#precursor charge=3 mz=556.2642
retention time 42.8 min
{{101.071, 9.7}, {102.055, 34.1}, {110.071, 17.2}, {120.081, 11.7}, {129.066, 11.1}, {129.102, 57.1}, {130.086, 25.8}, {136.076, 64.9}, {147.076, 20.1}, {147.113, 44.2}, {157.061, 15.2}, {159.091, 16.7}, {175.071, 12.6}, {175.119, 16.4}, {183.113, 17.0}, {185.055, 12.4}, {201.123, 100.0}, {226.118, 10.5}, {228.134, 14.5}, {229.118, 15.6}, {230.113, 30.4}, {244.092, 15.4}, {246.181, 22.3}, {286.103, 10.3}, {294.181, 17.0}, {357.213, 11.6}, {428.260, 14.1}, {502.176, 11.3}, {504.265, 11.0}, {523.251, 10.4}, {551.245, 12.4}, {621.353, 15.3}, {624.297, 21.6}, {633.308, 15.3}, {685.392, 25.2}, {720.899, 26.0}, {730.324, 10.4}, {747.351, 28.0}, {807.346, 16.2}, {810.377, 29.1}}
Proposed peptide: DLDKDGYLNEEEVK
ID confidence: high
Alternatives: n/a
Mods: none
Elemental formula: C71H111N17O29
Matched intensity: 57%
Bond coverage: 7 of 13
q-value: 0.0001
Source protein: Reticulocalbin-3 (scf, Q9W0H8)
Protein positions: 256-269
Organism: Drosophila melanogaster
Peak assignments: E immonium (102.055) | y1-H2O (129.102) | y1-NH3 (130.086) | Y immonium (136.076) | y1 (147.113) | a2 (201.123) | internal LN (228.134) | b2 (229.118) | internal NE (244.092) | y2 (246.181) | y3-H2O (357.213) | internal NEEE (502.176) | y4 (504.265) | y5 (633.308) | y6-NH3 (730.324) | y6 (747.351) | b7 (807.346)

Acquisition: The biological material was derived from Drosophila melanogaster. The protease here was trypsin. Fragmentation by HCD; spectra measured on Q Exactive.